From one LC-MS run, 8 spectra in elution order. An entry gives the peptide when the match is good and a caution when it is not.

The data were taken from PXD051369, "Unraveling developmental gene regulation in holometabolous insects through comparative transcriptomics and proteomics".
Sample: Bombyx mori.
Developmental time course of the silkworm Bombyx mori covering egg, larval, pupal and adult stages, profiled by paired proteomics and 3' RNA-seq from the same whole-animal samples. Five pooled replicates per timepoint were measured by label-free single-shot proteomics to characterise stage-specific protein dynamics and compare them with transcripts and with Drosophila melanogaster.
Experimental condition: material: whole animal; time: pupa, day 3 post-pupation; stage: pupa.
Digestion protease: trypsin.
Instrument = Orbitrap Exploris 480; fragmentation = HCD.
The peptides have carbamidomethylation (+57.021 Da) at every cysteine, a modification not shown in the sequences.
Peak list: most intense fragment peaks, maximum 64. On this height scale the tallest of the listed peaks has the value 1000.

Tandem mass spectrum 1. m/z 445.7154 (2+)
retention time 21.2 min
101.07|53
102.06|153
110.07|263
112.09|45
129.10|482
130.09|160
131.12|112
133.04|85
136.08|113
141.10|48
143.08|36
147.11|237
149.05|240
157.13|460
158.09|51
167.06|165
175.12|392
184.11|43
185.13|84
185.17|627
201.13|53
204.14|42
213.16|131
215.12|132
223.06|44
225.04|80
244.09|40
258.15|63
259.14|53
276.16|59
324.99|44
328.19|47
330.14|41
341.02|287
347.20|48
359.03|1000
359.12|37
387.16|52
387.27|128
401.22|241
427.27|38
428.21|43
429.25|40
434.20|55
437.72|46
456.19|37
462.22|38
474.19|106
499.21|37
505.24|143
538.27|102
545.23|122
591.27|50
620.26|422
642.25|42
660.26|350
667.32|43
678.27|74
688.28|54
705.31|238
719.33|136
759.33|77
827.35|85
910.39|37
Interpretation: ALNEDAEK as its M+1 isotope (prob. 90%)
Cleavages seen: 6 of 7; Precursor neutral mass: 889.416 Da (M+1 peak); Order taken from the database: A1-L2
Peak identities:
147.11: y1
276.16: y2
347.20: y3
462.22: y4
591.27: y5
705.31: y6
129.10: y1-H2O
130.09: y1-NH3
258.15: y2-H2O
688.28: y6-NH3
157.13: a2
102.06: imm(E)

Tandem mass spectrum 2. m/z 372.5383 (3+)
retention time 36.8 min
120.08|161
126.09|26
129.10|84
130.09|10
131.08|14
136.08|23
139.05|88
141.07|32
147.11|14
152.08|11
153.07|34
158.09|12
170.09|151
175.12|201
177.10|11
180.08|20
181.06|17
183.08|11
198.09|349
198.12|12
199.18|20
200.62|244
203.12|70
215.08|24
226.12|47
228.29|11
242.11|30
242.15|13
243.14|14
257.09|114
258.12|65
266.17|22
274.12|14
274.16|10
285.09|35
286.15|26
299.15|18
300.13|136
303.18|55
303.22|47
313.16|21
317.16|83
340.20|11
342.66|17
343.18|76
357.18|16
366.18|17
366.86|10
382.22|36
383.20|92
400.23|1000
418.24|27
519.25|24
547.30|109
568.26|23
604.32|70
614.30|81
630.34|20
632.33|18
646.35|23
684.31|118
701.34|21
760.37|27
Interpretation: K(ac)ADIDLDKR (prob. 25%); (ac)-KADIDLDKR (prob. 15%)
Same sequence; the site is what is uncertain.
Precursor neutral mass: 1114.593 Da
Peak identities (best match):
175.12: y1
303.22: y2
418.24: y3
266.17: y4 2+
646.35: y5
242.15: b2
357.18: b3
158.09: y1-NH3
400.23: y3-H2O
200.62: y3-H2O 2+
568.26: b5-NH3
366.86: precursor-NH3 3+
126.09: imm(K(ac)-NH3)

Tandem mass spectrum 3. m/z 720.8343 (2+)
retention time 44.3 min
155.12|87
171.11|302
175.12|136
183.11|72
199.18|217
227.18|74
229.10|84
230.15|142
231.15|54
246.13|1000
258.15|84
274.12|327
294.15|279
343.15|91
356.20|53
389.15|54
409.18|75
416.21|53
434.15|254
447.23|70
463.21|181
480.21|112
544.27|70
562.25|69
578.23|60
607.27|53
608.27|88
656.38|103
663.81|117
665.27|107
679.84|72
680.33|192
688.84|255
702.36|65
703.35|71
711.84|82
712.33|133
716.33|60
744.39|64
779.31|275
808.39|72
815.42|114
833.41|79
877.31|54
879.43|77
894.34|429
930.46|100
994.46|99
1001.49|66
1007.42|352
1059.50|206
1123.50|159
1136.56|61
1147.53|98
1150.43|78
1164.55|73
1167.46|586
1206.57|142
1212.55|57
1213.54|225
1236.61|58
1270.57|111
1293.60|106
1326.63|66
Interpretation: (ac)-KFEDATVQADM(ox)K (prob. 90%)
Cleavages seen: 9 of 11; Precursor neutral mass: 1439.654 Da; Order taken from the database: T6-V7, M11-K12
Peak identities:
294.15: y2
409.18: y3
480.21: y4
608.27: y5
808.39: y7
879.43: y8
994.46: y9
1123.50: y10
1270.57: y11
171.11: b1
447.23: b3
562.25: b4
833.41: b7
1147.53: b10
230.15: y2-CH4SO
416.21: y4-CH4SO
544.27: y5-CH4SO
744.39: y7-CH4SO
930.46: y9-CH4SO
1059.50: y10-CH4SO
1206.57: y11-CH4SO
716.33: b6-H2O
688.84: precursor-CH4SO 2+
711.84: precursor-H2O 2+
712.33: precursor-NH3 2+

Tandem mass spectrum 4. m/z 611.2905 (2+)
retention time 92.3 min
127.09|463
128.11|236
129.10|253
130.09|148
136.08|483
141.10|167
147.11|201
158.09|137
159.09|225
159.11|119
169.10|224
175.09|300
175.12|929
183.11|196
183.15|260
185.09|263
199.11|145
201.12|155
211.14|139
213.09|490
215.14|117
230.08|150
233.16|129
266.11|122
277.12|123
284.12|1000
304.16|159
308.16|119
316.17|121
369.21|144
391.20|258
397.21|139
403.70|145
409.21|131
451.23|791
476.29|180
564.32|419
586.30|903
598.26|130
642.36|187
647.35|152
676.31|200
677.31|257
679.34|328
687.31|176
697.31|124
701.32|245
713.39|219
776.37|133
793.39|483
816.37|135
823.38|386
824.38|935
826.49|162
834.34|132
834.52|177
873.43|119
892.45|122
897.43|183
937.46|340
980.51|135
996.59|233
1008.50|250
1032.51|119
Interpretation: DPAIFGEWER as its M+2 isotope (prob. 90%)
Cleavages seen: 6 of 9; Precursor neutral mass: 1220.566 Da (M+2 peak); Order taken from the database: D1-P2, G6-W8
Peak identities:
175.12: y1
304.16: y2
676.31: y5
823.38: y6
213.09: b2
284.12: b3
397.21: b4
158.09: y1-NH3
266.11: b3-H2O
185.09: a2
369.21: a4
159.09: imm(W)
677.31: y5 M+1
824.38: y6 M+1

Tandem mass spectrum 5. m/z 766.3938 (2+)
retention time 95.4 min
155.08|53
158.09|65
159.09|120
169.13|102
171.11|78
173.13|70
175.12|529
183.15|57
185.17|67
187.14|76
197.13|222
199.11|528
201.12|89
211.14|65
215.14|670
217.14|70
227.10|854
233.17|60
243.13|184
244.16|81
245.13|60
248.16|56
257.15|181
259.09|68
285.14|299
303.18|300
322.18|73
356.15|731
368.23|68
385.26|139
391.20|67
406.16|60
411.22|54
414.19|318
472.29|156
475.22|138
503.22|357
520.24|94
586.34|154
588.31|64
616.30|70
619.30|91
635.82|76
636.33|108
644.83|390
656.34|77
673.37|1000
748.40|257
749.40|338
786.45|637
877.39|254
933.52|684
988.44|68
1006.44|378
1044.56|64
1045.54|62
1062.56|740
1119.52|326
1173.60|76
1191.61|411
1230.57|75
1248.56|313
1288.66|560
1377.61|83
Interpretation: ELPEEFISNSPLR as its M+1 isotope (prob. 99%)
Cleavages seen: 10 of 12; Precursor neutral mass: 1530.773 Da (M+1 peak); Order taken from the database: E1-L2, P11-L12
Peak identities:
175.12: y1
385.26: y3
472.29: y4
586.34: y5
673.37: y6
786.45: y7
933.52: y8
1062.56: y9
1191.61: y10
1288.66: y11
644.83: y11 2+
243.13: b2
158.09: y1-NH3
368.23: y3-NH3
656.34: y6-NH3
1044.56: y9-H2O
1045.54: y9-NH3
1173.60: y10-H2O
635.82: y11-H2O 2+
215.14: a2
173.13: internal-IS-CO
183.15: internal-LP-CO
199.11: internal-PE-CO
201.12: internal-IS
211.14: internal-LP
227.10: internal-PE
259.09: internal-EE
356.15: internal-PEE
406.16: internal-EEF
503.22: internal-PEEF
616.30: internal-PEEFI

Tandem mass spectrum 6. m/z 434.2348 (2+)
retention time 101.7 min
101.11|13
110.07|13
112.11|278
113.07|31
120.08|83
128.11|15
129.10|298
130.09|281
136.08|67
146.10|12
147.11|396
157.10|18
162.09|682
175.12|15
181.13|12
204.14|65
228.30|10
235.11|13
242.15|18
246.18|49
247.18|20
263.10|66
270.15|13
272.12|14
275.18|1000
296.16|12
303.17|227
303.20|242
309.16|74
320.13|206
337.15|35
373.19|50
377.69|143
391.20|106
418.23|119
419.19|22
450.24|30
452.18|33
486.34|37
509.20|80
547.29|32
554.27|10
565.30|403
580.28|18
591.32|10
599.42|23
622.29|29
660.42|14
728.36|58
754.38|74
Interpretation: (+26)-LYFDGVK (prob. 70%)
Precursor neutral mass: 866.455 Da
Peak identities:
147.11: y1
246.18: y2
303.20: y3
418.23: y4
565.30: y5
728.36: y6
303.17: b2
450.24: b3
622.29: b5
129.10: y1-H2O
130.09: y1-NH3
547.29: y5-H2O
112.11: a1
275.18: a2
157.10: internal-GV
235.11: internal-FD-CO
263.10: internal-FD
272.12: internal-DGV
320.13: internal-FDG
419.19: internal-FDGV
101.11: imm(K)
120.08: imm(F)
136.08: imm(Y)

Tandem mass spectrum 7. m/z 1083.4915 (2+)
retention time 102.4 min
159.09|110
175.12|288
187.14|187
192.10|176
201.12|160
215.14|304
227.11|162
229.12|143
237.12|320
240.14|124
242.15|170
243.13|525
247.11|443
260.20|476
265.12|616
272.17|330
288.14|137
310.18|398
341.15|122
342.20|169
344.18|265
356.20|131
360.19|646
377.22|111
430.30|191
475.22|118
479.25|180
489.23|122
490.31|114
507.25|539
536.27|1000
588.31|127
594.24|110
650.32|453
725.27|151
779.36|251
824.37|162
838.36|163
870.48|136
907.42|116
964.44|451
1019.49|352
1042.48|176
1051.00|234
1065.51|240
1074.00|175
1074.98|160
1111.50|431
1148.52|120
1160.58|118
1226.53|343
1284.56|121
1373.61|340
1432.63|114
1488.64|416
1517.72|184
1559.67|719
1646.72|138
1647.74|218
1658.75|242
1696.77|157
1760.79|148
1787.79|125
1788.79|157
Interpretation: YTIEVADFDFGQENPEYK as its M+1 isotope (prob. 99%)
Cleavages seen: 14 of 17; Precursor neutral mass: 2164.968 Da (M+1 peak); Order taken from the database: Y1-T2, P15-E16, Y17-K18
Peak identities:
310.18: y2
536.27: y4
650.32: y5
779.36: y6
907.42: y7
964.44: y8
1111.50: y9
1226.53: y10
1373.61: y11
1488.64: y12
1559.67: y13
1658.75: y14
1787.79: y15
265.12: b2
507.25: b4
247.11: b2-H2O
360.19: b3-H2O
489.23: b4-H2O
237.12: a2
479.25: a4
187.14: internal-TI-CO
201.12: internal-EV-CO
215.14: internal-TI
229.12: internal-EV
243.13: internal-IE
341.15: internal-ENP
342.20: internal-IEV
344.18: internal-TIE
1788.79: y15 M+1

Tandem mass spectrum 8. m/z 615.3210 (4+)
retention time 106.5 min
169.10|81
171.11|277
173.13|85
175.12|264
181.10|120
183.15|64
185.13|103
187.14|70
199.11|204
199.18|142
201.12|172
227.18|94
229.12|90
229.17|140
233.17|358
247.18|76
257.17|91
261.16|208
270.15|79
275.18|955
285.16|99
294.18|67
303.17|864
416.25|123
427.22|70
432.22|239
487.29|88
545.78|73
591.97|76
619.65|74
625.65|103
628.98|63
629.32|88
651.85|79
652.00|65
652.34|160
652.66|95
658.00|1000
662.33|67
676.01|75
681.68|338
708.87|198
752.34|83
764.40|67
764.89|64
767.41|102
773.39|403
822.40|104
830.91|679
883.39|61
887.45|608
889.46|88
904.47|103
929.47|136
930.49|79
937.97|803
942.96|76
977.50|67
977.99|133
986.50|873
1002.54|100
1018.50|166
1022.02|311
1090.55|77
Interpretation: (ac)-IFIAPTLDENKRPLNFDEQR (prob. 55%)
Precursor neutral mass: 2457.255 Da
Peak identities:
175.12: y1
432.22: y3
1018.50: y8
651.85: y10 2+
708.87: y11 2+
773.39: y12 2+
830.91: y13 2+
887.45: y14 2+
591.97: y14 3+
937.97: y15 2+
625.65: y15 3+
986.50: y16 2+
658.00: y16 3+
1022.02: y17 2+
681.68: y17 3+
303.17: b2
416.25: b3
487.29: b4
764.89: y12-NH3 2+
822.40: y13-NH3 2+
977.50: y16-H2O 2+
977.99: y16-NH3 2+
285.16: b2-H2O
275.18: a2
169.10: internal-AP
171.11: internal-PT-CO
181.10: internal-PT-H2O
185.13: internal-IA
199.11: internal-PT
201.12: internal-LD-CO
229.12: internal-LD
233.17: internal-FI-CO
261.16: internal-FI
270.15: internal-APT
427.22: internal-PTLD